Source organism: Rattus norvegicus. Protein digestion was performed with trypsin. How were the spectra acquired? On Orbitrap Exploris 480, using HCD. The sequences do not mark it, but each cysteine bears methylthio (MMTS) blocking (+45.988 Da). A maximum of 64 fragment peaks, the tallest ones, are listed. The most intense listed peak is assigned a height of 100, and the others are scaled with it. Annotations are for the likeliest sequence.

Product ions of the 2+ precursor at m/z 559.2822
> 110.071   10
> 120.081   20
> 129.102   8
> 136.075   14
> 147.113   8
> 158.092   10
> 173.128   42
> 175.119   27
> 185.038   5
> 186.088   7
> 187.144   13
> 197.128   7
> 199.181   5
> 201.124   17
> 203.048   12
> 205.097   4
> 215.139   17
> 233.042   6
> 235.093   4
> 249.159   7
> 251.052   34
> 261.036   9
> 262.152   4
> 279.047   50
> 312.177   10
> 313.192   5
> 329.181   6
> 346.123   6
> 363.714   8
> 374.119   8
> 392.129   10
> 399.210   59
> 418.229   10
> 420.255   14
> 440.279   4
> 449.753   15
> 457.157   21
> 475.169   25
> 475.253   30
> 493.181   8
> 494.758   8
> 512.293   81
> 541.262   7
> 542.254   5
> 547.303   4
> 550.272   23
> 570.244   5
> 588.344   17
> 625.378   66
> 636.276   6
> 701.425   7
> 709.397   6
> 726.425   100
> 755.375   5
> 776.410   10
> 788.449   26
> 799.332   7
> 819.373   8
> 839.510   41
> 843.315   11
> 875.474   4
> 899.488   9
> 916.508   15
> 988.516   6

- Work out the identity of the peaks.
  175.119 y1
312.177 y2
399.210 y3
512.293 y4
625.378 y5
313.192 y5++
726.425 y6
363.714 y6++
839.510 y7
420.255 y7++
988.516 y8
494.758 y8++
279.047 b2
392.129 b3
493.181 b4
158.092 y1-NH3
709.397 y6-NH3
261.036 b2-H2O
374.119 b3-H2O
475.169 b4-H2O
251.052 a2
550.272 p-H2O++
187.144 LT-CO internal
197.128 LT-H2O internal
215.139 LT internal
110.071 imm H

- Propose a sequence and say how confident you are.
  1) ECLTLLSHR [high, 99%]
Further peaks fit a co-eluting peptide: SLQSLLGPSSK [z=2] - y1 147.113, b2 201.124, b3 329.181, y4 418.229, y5 475.253, y8 788.449, y9 916.508